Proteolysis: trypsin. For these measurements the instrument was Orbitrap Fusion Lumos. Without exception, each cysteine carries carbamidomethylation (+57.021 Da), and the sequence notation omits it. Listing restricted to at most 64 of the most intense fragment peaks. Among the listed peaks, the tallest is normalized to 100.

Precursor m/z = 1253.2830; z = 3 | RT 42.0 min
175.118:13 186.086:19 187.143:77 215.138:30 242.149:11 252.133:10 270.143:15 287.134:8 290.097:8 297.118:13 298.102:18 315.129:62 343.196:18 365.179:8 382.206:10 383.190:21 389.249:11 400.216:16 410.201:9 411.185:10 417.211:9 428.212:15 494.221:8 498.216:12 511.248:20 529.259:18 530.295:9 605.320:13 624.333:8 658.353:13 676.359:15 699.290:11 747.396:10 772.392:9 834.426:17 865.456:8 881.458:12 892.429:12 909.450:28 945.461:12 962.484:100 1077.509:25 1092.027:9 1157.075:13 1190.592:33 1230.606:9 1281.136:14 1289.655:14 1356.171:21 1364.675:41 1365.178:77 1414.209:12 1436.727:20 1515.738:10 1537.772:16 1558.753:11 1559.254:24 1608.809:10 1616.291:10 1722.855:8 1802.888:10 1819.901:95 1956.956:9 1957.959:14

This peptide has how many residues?
It has 35 residues.

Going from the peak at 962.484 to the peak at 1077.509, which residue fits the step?
Gap of 115.025 observed, consistent with residue mass 115.027 for aspartate (D).

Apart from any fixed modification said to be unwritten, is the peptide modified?
No, there is none to report.

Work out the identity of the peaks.
175.118 (y1); 389.249 (y3); 605.320 (y5); 676.359 (y6); 747.396 (y7); 834.426 (y8); 962.484 (y9); 1077.509 (y10); 1190.592 (y11); 1289.655 (y12); 1436.727 (y13); 1537.772 (y14); 1608.809 (y15); 1722.855 (y16); 1819.901 (y17); 1956.956 (y18); 1364.675 (y25^2); 1414.209 (y26^2); 1558.753 (y29^2); 215.138 (b2); 343.196 (b3); 400.216 (b4); 529.259 (b5); 658.353 (y6-H2O); 945.461 (y9-NH3); 1802.888 (y17-NH3); 1356.171 (y25-NH3^2); 382.206 (b4-H2O); 383.190 (b4-NH3); 511.248 (b5-H2O); 624.333 (b6-H2O); 187.143 (a2); 186.086 (QG internal); 242.149 (IQ internal); 252.133 (PAT-H2O internal); 270.143 (PAT internal); 287.134 (NAT internal); 290.097 (SSD internal); 297.118 (QGE-H2O internal); 315.129 (QGE internal); 417.211 (PATF internal); 428.212 (IQGE internal); 530.295 (PATFL internal); 1365.178 (y25^2 isotope); 1559.254 (y29^2 isotope); 1957.959 (y18 isotope)

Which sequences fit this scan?
TIQGEISSDVPATFLQNHPNATFVLDQSAASELTR (99%)